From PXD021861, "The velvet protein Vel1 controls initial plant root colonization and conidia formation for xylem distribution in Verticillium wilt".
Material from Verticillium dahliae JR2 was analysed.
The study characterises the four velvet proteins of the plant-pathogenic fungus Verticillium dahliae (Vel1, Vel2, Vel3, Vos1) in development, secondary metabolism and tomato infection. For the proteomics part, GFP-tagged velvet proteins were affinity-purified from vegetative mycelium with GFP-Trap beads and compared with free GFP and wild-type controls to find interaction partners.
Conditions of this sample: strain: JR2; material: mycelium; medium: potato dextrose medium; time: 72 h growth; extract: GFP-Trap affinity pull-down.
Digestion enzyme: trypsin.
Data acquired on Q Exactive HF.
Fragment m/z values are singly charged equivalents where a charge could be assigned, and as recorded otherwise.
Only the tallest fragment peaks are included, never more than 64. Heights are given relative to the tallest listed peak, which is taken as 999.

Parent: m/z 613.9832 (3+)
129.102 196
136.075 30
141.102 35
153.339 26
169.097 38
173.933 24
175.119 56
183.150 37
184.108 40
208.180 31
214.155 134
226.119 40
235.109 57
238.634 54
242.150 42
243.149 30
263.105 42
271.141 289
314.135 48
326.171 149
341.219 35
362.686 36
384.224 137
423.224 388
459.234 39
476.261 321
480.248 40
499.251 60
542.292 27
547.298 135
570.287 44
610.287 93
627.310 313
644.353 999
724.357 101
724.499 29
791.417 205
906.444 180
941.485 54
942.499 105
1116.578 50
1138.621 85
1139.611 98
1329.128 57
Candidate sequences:
1. (+57.02)-VNIDAGPPLDFPAPFGR: likely
Observed mass: 1838.928 Da
Peak identities: 129.102 [a1], 141.102 [int(PA-CO)], 169.097 [int(PA)], 175.119 [y1], 226.119 [int(AGP)], 235.109 [int(DF-CO)], 238.634 [y4^2], 263.105 [int(DF)], 271.141 [b2], 326.171 [int(PLD)], 384.224 [b3], 423.224 [int(PPLD)], 459.234 [y4-NH3], 476.261 [y4], 499.251 [b4], 542.292 [a5], 547.298 [y5], 570.287 [b5], 610.287 [b6-NH3], 627.310 [b6], 644.353 [y6], 724.357 [b7], 791.417 [y7], 906.444 [y8], 1116.578 [y10]